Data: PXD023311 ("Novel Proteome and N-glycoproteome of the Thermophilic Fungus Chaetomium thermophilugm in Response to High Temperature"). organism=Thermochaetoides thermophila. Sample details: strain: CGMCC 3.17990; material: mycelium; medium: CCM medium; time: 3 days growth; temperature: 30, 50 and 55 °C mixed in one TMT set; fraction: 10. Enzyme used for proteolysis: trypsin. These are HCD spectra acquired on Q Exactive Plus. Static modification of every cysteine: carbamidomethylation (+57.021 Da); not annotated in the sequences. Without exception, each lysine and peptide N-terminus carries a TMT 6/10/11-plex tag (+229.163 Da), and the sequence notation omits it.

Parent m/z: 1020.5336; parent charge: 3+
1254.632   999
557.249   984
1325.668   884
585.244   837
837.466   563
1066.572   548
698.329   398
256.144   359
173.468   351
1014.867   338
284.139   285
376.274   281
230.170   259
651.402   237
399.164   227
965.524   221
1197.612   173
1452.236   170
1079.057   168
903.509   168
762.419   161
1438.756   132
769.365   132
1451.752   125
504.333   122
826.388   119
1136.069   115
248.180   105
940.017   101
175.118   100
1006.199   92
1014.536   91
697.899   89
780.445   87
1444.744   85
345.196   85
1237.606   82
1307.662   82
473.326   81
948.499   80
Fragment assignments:
175.12	y1
230.17	whole tag
345.20	b1
697.90	b8(2+)
762.42	b9(2+)
903.51	y8
940.02	b12(2+)
1014.54	precursor-18(3+)
1014.87	precursor-17(3+)
1079.06	b14(2+)
1136.07	b15(2+)
Candidate: DTFTITKEELNQYDNLLGSMLR
Posterior probability: 0.90
Modifications: only the fixed ones; Molecular formula: C129[13C]8H221N31[15N]2O43S; Theoretical neutral mass: 3058.6051 Da; Mass error: -8.5 ppm; Share of listed intensity explained: 16%; Bonds covered: 7 of 21; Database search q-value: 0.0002; Protein: Mediator complex subunit 15 KIX domain-containing protein (CTHT_0070460, G0SHL5); Residues: 1116-1137; Measured neutral mass: 3058.579 Da; Order taken from the database: T2-E8, L10-Q12, Y13-D14, L16-L21